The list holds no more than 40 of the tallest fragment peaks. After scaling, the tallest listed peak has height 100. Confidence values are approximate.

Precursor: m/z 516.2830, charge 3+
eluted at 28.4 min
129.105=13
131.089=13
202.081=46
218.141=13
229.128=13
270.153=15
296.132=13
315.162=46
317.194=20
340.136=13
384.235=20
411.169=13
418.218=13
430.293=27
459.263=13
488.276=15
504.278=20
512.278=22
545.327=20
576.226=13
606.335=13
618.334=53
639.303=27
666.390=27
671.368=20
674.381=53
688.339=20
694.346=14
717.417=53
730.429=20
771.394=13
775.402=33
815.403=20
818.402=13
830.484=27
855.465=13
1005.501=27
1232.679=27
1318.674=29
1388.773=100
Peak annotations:
y5: 545.327
y6 +E: 674.381
y9 +ETT: 1005.501
y11 +KV: 1232.679
y13 +GV: 1388.773
b4: 315.162
b7 +KVE: 671.368
b9-H2O: 855.465
Best hit: SAGVKVETTEDLVAK
How sure: very likely
PTMs: none
Calculated mass: 1545.8250 Da
Intensity explained: 31%
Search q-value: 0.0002
Source protein: Electron transfer flavoprotein subunit beta (Etfb, Q9DCW4)
Species: Mus musculus
Order not fixed by the main ion series: S1-A2, G3-V4, K5-V6, D11-K15

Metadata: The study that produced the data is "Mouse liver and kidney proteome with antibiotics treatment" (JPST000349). The sample was obtained from Mus musculus. Recorded for this sample: material: liver. Digestion of the proteins employed trypsin. The spectra were recorded on TripleTOF 5600.